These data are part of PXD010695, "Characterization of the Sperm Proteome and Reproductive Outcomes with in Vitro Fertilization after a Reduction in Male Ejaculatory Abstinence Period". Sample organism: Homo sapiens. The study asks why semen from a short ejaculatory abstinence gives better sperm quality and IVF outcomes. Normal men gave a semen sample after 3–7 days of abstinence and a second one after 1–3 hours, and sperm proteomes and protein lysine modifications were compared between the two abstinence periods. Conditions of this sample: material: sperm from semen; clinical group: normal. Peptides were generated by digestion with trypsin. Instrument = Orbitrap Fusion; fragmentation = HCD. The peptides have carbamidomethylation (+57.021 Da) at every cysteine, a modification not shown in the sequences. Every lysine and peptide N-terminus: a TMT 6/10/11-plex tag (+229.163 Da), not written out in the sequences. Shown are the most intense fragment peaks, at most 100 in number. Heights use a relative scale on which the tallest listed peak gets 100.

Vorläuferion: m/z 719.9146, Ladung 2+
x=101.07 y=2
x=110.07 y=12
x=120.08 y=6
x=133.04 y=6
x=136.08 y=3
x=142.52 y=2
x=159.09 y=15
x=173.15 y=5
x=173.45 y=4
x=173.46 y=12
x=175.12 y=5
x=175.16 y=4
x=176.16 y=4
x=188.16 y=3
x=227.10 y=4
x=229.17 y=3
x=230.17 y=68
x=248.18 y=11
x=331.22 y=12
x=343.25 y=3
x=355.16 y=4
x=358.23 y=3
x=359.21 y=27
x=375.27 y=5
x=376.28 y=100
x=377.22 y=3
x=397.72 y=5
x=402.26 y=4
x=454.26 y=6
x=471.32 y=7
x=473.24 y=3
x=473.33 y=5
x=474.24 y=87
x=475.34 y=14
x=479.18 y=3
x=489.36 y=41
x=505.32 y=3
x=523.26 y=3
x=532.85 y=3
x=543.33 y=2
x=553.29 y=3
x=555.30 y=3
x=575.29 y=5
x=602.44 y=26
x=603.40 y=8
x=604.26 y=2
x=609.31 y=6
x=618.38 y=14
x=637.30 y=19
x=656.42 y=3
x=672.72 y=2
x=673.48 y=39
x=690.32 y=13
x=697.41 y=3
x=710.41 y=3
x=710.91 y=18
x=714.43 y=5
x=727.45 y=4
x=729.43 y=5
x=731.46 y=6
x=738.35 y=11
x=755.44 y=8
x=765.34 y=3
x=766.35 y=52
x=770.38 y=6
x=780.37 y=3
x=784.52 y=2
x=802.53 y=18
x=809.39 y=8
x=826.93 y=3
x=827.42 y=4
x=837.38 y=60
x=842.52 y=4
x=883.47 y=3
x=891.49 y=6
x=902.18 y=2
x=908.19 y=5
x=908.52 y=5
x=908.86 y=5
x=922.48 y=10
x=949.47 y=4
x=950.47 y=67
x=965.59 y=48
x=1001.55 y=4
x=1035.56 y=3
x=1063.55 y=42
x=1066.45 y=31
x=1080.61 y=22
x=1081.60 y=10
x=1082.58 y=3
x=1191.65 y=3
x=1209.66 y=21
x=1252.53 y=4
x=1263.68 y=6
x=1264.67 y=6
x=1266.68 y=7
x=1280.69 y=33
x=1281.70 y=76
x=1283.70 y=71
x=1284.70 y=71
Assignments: 376.28 y_1 +K, 489.36 y_2 +I, 602.44 y_3 +L, 673.48 y_4 +A, 802.53 y_5 +E, 965.59 y_6 +Y, 1080.61 y_7 +D, 359.21 b_1 +E, 474.24 b_2 +D, 637.30 b_3 +Y, 766.35 b_4 +E, 837.38 b_5 +A, 950.47 b_6 +L, 1063.55 b_7 +I, 784.52 y_5-H2O, 331.22 a_1, 609.31 a_3, 738.35 a_4, 809.39 a_5, 922.48 a_6, 1035.56 a_7, 710.91 precursor-H2O++, 479.18 internal DYEA, 136.08 Y immonium, 230.17 intact tag
Match: EDYEALIK
P(correct): 95%
Intensity explained: 55%; Neutral mass: 1437.815 Da